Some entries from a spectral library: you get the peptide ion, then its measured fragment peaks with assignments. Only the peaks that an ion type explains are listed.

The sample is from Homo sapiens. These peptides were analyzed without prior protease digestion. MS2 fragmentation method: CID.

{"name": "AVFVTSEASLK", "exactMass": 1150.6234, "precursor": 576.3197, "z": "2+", "m_z": [318.181, 347.228, 389.255, 417.249, 482.260, 491.267, 518.298, 634.342, 735.389, 805.411, 834.455, 981.526], "h": [28, 20, 16, 36, 10, 56, 14, 42, 100, 20, 47, 92], "ion": ["b3", "y3", "a4", "b4", "y9-H2O 2+", "y9 2+", "b5", "y6", "y7", "b8", "y8", "y9"]}
Certainty: confident

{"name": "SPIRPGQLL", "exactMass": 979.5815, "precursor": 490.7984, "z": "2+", "m_z": [185.092, 245.186, 283.139, 298.176, 368.709, 396.225, 416.247, 416.739, 425.251, 447.282, 454.278, 527.319, 683.420, 736.410, 796.506, 849.499], "h": [3, 10, 3, 5, 7, 5, 8, 9, 100, 10, 59, 53, 25, 37, 10, 12], "ion": ["b2", "y2", "PGQ internal", "b3", "b7 2+", "PGQL internal", "b8-H2O 2+", "b8-NH3 2+", "b8 2+", "y8 2+", "b4", "y5", "y6", "b7", "y7", "b8"]}
Certainty: confident